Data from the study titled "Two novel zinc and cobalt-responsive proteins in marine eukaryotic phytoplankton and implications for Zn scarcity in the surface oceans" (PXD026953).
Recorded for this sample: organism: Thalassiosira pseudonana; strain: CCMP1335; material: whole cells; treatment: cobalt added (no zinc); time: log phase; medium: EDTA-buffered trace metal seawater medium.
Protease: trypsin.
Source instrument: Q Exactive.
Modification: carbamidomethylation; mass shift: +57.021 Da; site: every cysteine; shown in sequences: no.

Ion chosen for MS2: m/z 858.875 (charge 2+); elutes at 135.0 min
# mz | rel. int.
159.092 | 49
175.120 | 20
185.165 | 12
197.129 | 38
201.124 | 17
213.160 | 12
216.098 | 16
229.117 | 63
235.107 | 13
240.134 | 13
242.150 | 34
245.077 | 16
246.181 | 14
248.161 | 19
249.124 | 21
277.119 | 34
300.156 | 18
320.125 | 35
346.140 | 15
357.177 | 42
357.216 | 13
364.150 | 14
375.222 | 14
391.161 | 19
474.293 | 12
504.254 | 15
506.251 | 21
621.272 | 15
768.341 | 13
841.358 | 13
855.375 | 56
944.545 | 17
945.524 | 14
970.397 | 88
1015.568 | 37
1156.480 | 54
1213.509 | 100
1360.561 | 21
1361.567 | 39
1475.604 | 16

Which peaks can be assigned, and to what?
1213.509: y10, 970.397: y8, 229.117: int. LD, 855.375: y7, 1156.480: y9, 159.092: immonium W, 357.177: b4, 320.125: int. DFG, 242.150: b3, 1360.561: y11, 506.251: y4, 248.161: y2, 300.156: int. ALD, 201.124: int. LD-CO, 1475.604: y12, 245.077: int. DE, 621.272: y5, 768.341: y6, 235.107: int. SF

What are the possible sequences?
GALDFGWDSFDEETK
Conf.: 0.99

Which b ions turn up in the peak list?
b3 and b4.

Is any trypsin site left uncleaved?
Missed cleavages: none.

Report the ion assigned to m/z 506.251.
Identity of m/z 506.251: y4 - the last 4 residues (EETK), charge 1+.

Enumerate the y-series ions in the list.
y2, y4, y5, y6, y7, y8, y9, y10, y11 and y12.